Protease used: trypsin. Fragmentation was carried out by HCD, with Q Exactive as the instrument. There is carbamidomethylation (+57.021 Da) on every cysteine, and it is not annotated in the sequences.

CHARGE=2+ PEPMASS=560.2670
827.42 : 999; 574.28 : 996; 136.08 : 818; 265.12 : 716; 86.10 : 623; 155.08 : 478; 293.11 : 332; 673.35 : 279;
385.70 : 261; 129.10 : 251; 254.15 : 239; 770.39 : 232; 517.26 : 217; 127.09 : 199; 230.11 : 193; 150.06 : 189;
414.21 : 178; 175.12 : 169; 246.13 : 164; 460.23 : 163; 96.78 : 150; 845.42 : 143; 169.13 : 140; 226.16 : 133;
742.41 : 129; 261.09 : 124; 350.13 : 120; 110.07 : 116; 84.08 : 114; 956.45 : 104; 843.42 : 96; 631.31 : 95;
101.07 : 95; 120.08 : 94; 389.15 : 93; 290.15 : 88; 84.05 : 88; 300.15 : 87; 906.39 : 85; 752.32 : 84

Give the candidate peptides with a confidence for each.
YEGPVGGPGMR
Match confidence: very high, 99%

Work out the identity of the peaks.
84.05,immonium E-H2O
127.09,internal GP-CO
136.08,immonium Y
155.08,internal GP
175.12,y1+
254.15,internal GPV
265.12,a2+
293.11,b2+
350.13,b3+
385.70,y8++
414.21,y9++
460.23,y4+
517.26,y5+
574.28,y6+
673.35,y7+
770.39,y8+
827.42,y9+
956.45,y10+